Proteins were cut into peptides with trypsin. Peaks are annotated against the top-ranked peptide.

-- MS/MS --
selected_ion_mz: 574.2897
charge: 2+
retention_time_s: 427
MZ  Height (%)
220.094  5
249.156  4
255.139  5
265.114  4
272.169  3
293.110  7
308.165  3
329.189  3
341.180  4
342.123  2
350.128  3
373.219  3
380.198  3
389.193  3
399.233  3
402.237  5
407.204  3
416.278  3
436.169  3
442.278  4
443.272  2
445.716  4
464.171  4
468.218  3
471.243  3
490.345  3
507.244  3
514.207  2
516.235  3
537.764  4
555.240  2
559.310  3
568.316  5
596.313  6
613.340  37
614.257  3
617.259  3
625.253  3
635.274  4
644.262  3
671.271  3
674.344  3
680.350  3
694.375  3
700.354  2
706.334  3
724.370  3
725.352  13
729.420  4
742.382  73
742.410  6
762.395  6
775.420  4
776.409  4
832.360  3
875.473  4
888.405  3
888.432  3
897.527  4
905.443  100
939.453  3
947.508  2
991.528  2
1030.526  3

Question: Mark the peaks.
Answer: 905.443 (y8) | 742.382 (y7) | 613.340 (y6) | 725.352 (y7-NH3) | 293.110 (int YE) | 596.313 (y6-NH3) | 442.278 (y4) | 329.189 (y3) | 724.370 (y7-H2O) | 272.169 (y2) | 888.432 (y8-NH3)

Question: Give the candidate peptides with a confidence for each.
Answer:
* EIYEGNIGPR 0.99

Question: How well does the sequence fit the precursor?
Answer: Theoretical m/z = 574.2907, thus error = -1.8 ppm.

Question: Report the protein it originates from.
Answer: Kelch domain-containing protein (PBK173_000392400, A0A122IQI6), residues 1165 to 1174 (not unique: other genes encoding it, 3).